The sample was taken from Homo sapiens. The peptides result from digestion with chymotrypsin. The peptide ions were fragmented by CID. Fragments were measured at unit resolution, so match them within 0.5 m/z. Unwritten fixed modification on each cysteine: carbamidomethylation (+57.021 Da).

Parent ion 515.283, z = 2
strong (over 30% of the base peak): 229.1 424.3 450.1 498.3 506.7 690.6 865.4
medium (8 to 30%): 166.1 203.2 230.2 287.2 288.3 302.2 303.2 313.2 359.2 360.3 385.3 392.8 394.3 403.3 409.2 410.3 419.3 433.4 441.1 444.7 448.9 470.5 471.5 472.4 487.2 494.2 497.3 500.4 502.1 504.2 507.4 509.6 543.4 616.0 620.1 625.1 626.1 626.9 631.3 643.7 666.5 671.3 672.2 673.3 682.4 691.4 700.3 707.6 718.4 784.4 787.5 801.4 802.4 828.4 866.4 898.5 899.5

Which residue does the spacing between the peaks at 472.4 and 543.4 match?
Delta = 71.0; match: alanine (A) (residue mass 71.0).

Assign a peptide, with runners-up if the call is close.
IDEEALARL (confident, 99%)

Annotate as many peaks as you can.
{"b2": 229.1, "y2": 288.3, "y3": 359.2, "b8++ or y8-H2O++": 450.1, "y4": 472.4, "b4": 487.2, "precursor-H2O++": 506.7, "y5": 543.4, "b6": 671.3, "y7": 801.4, "b8": 898.5, "y8-NH3": 899.5}

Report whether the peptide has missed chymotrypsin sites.
Yes, 1; the enzyme did not cut after L6.

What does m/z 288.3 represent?
The annotation at m/z 288.3 is y2, which stands for the last 2 residues (RL), charge 1+.